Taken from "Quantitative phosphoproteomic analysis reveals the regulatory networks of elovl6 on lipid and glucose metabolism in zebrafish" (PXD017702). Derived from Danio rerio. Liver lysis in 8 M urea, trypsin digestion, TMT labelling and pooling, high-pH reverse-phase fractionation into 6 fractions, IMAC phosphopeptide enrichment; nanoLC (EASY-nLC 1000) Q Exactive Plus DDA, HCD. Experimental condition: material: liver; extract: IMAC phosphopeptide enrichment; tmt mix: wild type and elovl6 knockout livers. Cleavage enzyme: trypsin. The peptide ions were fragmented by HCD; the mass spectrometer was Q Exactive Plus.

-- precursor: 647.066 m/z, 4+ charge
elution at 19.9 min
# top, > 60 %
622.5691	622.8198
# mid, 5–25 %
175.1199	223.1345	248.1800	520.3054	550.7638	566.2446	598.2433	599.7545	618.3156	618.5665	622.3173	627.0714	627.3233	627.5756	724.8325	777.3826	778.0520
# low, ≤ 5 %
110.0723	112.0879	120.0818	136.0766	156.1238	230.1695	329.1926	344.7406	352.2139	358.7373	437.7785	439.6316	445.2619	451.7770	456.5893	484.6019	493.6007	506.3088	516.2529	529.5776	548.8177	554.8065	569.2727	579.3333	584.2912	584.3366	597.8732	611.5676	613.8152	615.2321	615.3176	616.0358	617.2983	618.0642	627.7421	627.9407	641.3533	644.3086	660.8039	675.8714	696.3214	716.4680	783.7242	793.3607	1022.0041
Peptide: (tmt)-K(tmt)EWHGAGGS(ph)QSGGFTDNRR
Confidence: 90%
Close rivals: (tmt)-K(tmt)EWHGAGGSQS(ph)GGFTDNRR (confidence 5%)
The site of the modification is ambiguous.
Mods: a TMT 6/10/11-plex tag on the N-terminus, a TMT 6/10/11-plex tag on K1 and phosphorylation on S9; Chemical formula: C101[13C]8H168N33[15N]2O36P; Calculated monoisotopic mass: 2584.2338 Da; Share of listed intensity explained: 64%; Bonds covered: 9 of 18; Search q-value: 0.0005; Protein match: SAFB-like transcription modulator (sltm, F1Q6F9); Protein positions: 920-938; Organism: Danio rerio; Neutral mass: 2584.235 Da; Residues whose order the peaks leave open: K1-E2, Q10-D16, N17-R18
Fragment matches (first sequence): imm H (110.0723); imm R-NH3 (112.0879); imm F (120.0818); y1 (175.1199); y3^2 (223.1345); whole tag (230.1695); b2^2 (358.7373); y3 (445.2619); b3^2 (451.7770); b4^2 (520.3054); b5^2 (548.8177); y10^2 (569.2727); b6^2 (584.3366); precursor-H3PO4^4 (622.5691); precursor-H3PO4^4 M+1 (622.8198); b8^2 (641.3533); y5-NH3 (644.3086); y13-H3PO4^2 (660.8039); b9-H3PO4^2 (675.8714); y14-H3PO4^2 (696.3214); b2 (716.4680); y15-H3PO4^2 (724.8325); y16-H3PO4^2 (793.3607); b16-H3PO4^2 (1022.0041)